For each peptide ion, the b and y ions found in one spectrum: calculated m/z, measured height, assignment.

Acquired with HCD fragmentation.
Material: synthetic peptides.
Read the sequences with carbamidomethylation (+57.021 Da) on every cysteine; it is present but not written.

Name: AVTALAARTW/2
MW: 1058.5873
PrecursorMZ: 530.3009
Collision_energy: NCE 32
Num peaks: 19
171.113 33 b2
205.097 6 y1
272.160 19 b3
306.145 6 y2
343.198 11 b4
359.206 6 y6^2+
394.724 1 y7^2+
456.282 3 b5
462.246 9 y3
527.319 1 b6
533.283 42 y4
598.356 1 b7
604.320 100 y5
717.404 76 y6
754.457 5 b8
788.441 37 y7
855.505 3 b9
889.489 61 y8
988.557 1 y9

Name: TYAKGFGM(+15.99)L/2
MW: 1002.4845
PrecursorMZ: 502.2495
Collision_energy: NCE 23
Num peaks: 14
132.102 40 y1
265.118 38 b2
279.137 4 y2
336.155 8 b3
336.159 8 y3
436.702 19 b8^2+
451.726 5 y8^2+
540.249 4 y5
668.340 17 b6
668.344 17 y6
725.362 7 b7
739.381 100 y7
872.397 12 b8
902.444 5 y8

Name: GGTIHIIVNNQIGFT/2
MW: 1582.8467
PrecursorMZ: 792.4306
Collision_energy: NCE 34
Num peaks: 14
115.050 7 b2
120.066 20 y1
216.098 10 b3
267.134 31 y2
466.241 59 b5
510.285 29 b10^2+
574.315 28 b11^2+
579.325 100 b6
692.409 88 b7
791.477 71 b8
905.520 37 b9
1019.563 30 b10
1147.622 39 b11
1317.727 10 b13

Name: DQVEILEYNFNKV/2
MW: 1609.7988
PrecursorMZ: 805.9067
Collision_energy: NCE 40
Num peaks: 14
118.086 1 y1
244.093 100 b2
246.181 10 y2
343.161 21 b3
360.224 7 y3
472.204 11 b4
507.293 5 y4
585.288 2 b5
621.336 5 y5
784.399 2 y6
913.441 2 y7
1026.526 2 y8
1139.609 1 y9
1268.652 1 y10

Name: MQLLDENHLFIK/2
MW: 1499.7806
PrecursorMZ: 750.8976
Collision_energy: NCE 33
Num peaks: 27
147.113 14 y1
260.106 100 b2
260.197 11 y2
373.190 33 b3
407.265 12 y3
450.751 1 y7^2+
486.274 2 b4
491.227 1 b8^2+
508.264 3 y8^2+
520.349 7 y4
547.769 1 b9^2+
564.806 3 y9^2+
601.301 1 b5
621.348 6 y10^2+
657.408 6 y5
685.377 1 y11^2+
730.344 1 b6
771.451 6 y6
844.387 1 b7
900.494 10 y7
981.446 4 b8
1015.521 27 y8
1094.530 4 b9
1128.605 26 y9
1241.689 28 y10
1354.682 1 b11
1369.747 1 y11

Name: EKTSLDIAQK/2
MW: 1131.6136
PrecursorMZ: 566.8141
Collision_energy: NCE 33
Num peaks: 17
147.113 24 y1
258.145 28 b2
275.171 15 y2
346.208 28 y3
359.193 10 b3
429.732 2 b8^2+
459.293 23 y4
502.293 17 y9^2+
559.309 2 b5
574.320 24 y5
674.336 5 b6
687.404 16 y6
774.436 43 y7
787.420 3 b7
858.457 10 b8
875.483 100 y8
986.515 2 b9